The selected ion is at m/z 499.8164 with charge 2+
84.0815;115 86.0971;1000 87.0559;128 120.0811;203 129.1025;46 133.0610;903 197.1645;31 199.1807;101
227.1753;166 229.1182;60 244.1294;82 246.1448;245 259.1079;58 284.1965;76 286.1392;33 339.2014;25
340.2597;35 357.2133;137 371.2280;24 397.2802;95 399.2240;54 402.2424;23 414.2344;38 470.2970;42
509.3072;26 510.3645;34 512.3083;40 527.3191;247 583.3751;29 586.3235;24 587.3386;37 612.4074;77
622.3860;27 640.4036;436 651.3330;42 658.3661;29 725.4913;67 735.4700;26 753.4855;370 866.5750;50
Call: KDIGIILIN (0.99)
Modified residues: none
Molecular formula: C46H83N11O13
Monoisotopic mass: 997.6172 Da
Precursor error: +1.1 ppm
Bonds covered: 7 of 8
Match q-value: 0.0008
Source protein: V-type proton ATPase subunit F (SMACR_01757, A0A8S9A406)
Species: Sordaria macrospora
Observed mass: 997.618 Da
Residues whose order the peaks leave open: K1-D2
Fragment ions: {"imm(L/I)": 86.0971, "y1": 133.0610, "b6": 640.4036, "b7": 753.4855, "b5": 527.3191, "y2": 246.1448, "int. II": 227.1753, "b3": 357.2133, "imm(N)": 87.0559, "imm(K-NH3)": 84.0815, "int. II-CO": 199.1807, "int. IGII": 397.2802, "b2": 244.1294, "a6": 612.4074, "int. IGI": 284.1965, "a7": 725.4913, "y2-NH3": 229.1182, "int. DIGI": 399.2240, "b8": 866.5750, "b4": 414.2344, "int. IIL": 340.2597, "int. DIG": 286.1392, "b7-H2O": 735.4700, "b5-H2O": 509.3072, "b3-H2O": 339.2014}

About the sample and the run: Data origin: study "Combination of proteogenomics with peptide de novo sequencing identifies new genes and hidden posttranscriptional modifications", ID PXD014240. This one is from Sordaria macrospora. Sample conditions: strain: R19027 (wild type); genotype: wild type; genome: PRJNA391581; material: mycelium; time: 7 days; medium: BMM liquid medium; method: trypsin digestion, pH 8. Digest: trypsin.